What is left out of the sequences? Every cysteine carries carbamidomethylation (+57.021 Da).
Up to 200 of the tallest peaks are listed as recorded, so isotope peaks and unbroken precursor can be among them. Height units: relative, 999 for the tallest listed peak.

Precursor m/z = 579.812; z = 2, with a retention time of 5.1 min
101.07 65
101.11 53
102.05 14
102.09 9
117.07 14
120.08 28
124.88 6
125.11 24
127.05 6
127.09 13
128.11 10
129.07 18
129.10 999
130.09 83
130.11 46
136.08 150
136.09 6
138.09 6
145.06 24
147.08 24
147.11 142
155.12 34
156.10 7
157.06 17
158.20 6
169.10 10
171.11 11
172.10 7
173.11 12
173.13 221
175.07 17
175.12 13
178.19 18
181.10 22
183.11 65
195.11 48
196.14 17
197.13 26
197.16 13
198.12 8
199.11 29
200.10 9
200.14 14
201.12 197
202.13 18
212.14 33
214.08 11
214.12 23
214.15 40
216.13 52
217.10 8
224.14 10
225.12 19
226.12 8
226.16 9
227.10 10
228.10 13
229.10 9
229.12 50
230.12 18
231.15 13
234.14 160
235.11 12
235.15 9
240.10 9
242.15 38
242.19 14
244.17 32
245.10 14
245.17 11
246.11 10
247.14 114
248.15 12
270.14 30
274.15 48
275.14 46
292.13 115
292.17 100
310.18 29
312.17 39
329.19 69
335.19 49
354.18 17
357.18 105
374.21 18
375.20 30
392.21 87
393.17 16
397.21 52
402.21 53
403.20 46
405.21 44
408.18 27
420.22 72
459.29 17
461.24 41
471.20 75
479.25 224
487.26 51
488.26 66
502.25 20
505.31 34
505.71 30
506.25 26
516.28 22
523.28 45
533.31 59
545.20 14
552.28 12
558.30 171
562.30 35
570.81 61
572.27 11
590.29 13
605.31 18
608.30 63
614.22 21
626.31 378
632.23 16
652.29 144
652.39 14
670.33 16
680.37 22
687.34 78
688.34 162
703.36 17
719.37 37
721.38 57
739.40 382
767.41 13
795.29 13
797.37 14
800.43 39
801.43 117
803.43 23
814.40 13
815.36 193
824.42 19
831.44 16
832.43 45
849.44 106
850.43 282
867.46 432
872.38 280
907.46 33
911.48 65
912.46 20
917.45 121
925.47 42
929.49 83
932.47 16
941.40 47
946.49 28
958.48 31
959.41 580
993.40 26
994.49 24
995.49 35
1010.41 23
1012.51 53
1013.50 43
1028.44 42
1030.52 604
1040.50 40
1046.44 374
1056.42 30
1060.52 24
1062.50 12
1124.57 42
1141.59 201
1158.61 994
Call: KYQIFSGTSK, 0.99
Monoisotopic mass: 1157.6081 Da | Share of listed intensity explained: 53% | Measured neutral mass: 1157.609 Da | Stretches of unproven order: none
Annotation:
147.11: y1
234.14: y2
335.19: y3
392.21: y4
479.25: y5
626.31: y6
739.40: y7
867.46: y8
1030.52: y9
292.17: b2
420.22: b3
533.31: b4
680.37: b5
767.41: b6
925.47: b8
1012.51: b9
129.10: y1-H2O
130.09: y1-NH3
216.13: y2-H2O
374.21: y4-H2O
461.24: y5-H2O
608.30: y6-H2O
721.38: y7-H2O
849.44: y8-H2O
850.43: y8-NH3
274.15: b2-H2O
275.14: b2-NH3
402.21: b3-H2O
403.20: b3-NH3
516.28: b4-NH3
375.20: b6-H2O(2+)
907.46: b8-H2O
994.49: b9-H2O
101.11: a1
505.31: a4
570.81: parent-H2O(2+)
1158.61: parent
228.10: internal SGT-H2O
246.11: internal SGT
292.13: internal FSG
393.17: internal FSGT
405.21: internal YQI
552.28: internal YQIF
101.07: immonium Q
120.08: immonium F
136.08: immonium Y
130.11: y1-H2O isotope
235.15: y2 isotope

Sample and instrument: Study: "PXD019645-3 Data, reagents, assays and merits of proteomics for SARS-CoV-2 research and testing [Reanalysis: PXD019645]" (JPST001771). The sample: material: cells. Peptides were generated by digestion with trypsin. Instrument used: Orbitrap Fusion Lumos.